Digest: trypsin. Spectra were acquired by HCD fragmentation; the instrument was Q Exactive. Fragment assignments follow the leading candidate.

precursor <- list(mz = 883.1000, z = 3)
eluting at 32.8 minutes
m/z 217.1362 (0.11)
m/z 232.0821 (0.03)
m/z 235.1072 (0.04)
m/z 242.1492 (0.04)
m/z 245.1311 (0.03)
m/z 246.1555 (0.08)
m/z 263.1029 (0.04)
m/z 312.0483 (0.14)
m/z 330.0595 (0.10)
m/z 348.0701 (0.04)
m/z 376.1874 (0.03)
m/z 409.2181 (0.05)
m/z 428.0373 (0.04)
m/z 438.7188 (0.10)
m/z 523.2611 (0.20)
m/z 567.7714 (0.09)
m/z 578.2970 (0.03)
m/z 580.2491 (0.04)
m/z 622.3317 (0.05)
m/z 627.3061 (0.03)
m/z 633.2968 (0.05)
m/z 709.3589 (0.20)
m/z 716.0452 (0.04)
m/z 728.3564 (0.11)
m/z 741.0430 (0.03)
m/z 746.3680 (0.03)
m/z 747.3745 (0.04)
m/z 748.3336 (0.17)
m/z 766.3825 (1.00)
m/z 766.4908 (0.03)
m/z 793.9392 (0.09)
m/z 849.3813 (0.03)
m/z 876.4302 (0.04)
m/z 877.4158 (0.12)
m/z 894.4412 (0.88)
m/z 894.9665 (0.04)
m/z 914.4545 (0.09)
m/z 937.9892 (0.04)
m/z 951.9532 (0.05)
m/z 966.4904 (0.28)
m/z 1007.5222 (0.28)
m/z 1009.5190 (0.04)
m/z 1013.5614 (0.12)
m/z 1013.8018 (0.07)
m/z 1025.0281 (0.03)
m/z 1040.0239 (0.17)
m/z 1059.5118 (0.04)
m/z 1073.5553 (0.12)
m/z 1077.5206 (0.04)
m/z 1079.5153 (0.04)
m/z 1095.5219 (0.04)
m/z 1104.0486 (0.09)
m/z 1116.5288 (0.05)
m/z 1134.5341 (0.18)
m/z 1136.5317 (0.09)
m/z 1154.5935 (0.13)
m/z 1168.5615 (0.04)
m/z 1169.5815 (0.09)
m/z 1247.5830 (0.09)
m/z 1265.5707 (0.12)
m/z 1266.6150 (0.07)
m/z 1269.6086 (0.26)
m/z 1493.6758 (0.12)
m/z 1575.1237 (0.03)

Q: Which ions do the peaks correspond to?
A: 246.16: y2 +AR; 409.22: y3 +Y; 523.26: y4 +N; 622.33: y5 +V; 709.36: y6 +S; 766.38: y7 +G; 894.44: y8 +Q; 1007.52: y9 +I; 1154.59: y10 +F; 1269.61: y11 +D; 746.37: b9; 914.45: b11 +PA; 1077.52: b12 +Y; 1134.53: b13 +G; 1265.57: b14 +M; 1493.68: b16 +ID; 876.43: y8-H2O; 438.72: y8-H2O^2; 627.31: b8-H2O; 728.36: b9-H2O; 1059.51: b12-H2O; 1116.53: b13-H2O; 1247.58: b14-H2O; 877.42: parent-NH3^3; 217.14: int(MI-CO); 235.11: int(AY); 242.15: int(IQ); 245.13: int(MI); 263.10: int(DF); 376.19: int(IDF)

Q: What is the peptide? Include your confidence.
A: IGGTASGTTPAYGMIDFIQGSVNYAR [99%]

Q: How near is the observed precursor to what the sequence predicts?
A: The calculated m/z comes out at 883.0989, for an error of +1.3 ppm.